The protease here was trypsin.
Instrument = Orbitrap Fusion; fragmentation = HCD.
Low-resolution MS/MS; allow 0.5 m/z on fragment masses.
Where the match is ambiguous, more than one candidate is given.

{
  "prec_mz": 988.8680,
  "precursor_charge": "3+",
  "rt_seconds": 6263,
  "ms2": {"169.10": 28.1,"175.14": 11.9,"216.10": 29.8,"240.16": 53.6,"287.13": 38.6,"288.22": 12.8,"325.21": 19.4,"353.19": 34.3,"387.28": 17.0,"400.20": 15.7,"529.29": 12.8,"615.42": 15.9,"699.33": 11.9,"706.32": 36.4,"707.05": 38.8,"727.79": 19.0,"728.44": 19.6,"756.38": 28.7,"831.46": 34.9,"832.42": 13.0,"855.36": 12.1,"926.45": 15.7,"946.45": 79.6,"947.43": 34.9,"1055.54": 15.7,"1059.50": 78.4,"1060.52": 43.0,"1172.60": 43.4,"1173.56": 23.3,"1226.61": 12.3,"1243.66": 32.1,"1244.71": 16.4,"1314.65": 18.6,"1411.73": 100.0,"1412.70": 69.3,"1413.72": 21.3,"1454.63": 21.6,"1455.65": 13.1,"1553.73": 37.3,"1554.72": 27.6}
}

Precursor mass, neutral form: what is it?
2963.582 Da, from (m/z − 1.00728) × 3.

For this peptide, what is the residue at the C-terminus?
Arginine, written R.

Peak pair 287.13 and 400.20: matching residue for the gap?
Spacing 113.07 -> leucine or isoleucine (L/I), residue mass 113.08.

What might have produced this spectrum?
SQAIEGLVKANDIDVPAALIDSEIDVLR
Confidence: firm, 99%

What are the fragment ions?
1411.73 = y13; 946.45 = y8; 1059.50 = y9; 1412.70 = y13+i; 1172.60 = y10; 1060.52 = y9+i; 287.13 = b3; 1553.73 = b15; 706.32 = y13^2; 831.46 = y7; 947.43 = y8+i; 1243.66 = y11; 216.10 = b2; 756.38 = y14^2 or y21^3; 1554.72 = b15+i; 1173.56 = y10+i; 1454.63 = b14; 727.79 = b14^2; 1314.65 = y12; 387.28 = y3; 1244.71 = y11+i; 615.42 = y5; 400.20 = b4; 926.45 = b9; 1455.65 = b14+i; 832.42 = y7+i; 529.29 = b5; 1226.61 = b12; 175.14 = y1; 699.33 = b7

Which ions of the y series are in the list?
y1, y3, y5, y7, y8, y9, y10, y11, y12 and y13.

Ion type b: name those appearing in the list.
b2, b3, b4, b5, b7, b9, b12, b14 and b15.